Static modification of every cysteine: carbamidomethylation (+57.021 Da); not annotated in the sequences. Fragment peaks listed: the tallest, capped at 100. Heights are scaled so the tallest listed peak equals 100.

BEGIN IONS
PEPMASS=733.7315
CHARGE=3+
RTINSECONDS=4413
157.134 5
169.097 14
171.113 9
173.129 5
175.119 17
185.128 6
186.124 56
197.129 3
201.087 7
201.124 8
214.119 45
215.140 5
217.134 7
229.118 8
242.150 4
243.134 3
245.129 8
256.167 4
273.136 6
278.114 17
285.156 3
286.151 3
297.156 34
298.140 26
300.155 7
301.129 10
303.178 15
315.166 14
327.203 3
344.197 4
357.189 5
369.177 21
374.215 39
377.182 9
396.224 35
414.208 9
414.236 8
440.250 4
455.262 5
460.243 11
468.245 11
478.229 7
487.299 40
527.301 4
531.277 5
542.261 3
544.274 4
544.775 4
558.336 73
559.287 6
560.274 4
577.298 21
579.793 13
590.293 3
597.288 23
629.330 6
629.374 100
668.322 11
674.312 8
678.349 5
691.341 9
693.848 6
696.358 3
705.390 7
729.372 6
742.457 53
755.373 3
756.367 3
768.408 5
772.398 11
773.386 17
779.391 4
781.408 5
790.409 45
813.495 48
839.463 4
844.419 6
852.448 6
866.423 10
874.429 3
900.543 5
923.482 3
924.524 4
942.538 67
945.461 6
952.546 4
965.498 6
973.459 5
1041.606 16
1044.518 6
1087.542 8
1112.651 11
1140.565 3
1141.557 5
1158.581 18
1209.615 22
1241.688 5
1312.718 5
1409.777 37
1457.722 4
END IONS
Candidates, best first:
- NVTVYNVPAEAVEALAALAQR, near certain
Modifications: none | Molecular formula: C97H159N27O31 | Theoretical neutral mass: 2198.1695 Da | Mass error: +1.4 ppm | Explained intensity: 81% | Bond coverage: 19 of 20 | Protein match: YaeQ family protein (yaeQ, Q0K803) | Protein positions: 128-148 | Taxon: Cupriavidus necator | Neutral mass: 2198.173 Da | Stretches of unproven order: N1-V2
Fragment assignments: y1+ = 175.119; y2+ = 303.178; y3+ = 374.215; y4+ = 487.299; y5+ = 558.336; y6+ = 629.374; y7+ = 742.457; y8+ = 813.495; y9+ = 942.538; y10+ = 1041.606; y11+ = 1112.651; y12+ = 1241.688; y13+ = 1312.718; y14+ = 1409.777; y14++ = 705.390; b2+ = 214.119; b3+ = 315.166; b4+ = 414.236; b5+ = 577.298; b6+ = 691.341; b7+ = 790.409; b10+ = 1087.542; b11+ = 1158.581; b14+ = 1457.722; y2-NH3+ = 286.151; y3-NH3+ = 357.189; y9-H2O+ = 924.524; b3-H2O+ = 297.156; b3-NH3+ = 298.140; b4-H2O+ = 396.224; b5-H2O+ = 559.287; b5-NH3+ = 560.274; b6-NH3+ = 674.312; b7-H2O+ = 772.398; b7-NH3+ = 773.386; b11-H2O+ = 1140.565; b11-NH3+ = 1141.557; a2+ = 186.124; internal AL-CO = 157.134; internal PA = 169.097; internal AV = 171.113; internal VT-CO = 173.129; internal AL = 185.128; internal VP = 197.129; internal AE = 201.087; internal VT = 201.124; internal VE = 229.118; internal ALA = 256.167; internal YN = 278.114; internal EAV = 300.155; internal ALAA = 327.203; internal PAEA = 369.177; internal VYN = 377.182; internal PAEAV = 468.245; internal TVYN = 478.229; internal PAEAVE = 597.288

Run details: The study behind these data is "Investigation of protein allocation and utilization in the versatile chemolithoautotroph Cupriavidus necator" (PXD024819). Organism of origin: Cupriavidus necator H16. Sample details: strain: H16 (DSM 428); genome: GCA_000009285.2; material: whole cells; setting: chemostat steady state; medium: minimal medium, ammonium limitation (fructose carbon source); dilution rate: 0.20 per hour. The peptides come from proteins digested with trypsin. Instrument used: Q Exactive HF. Fragmentation used: HCD.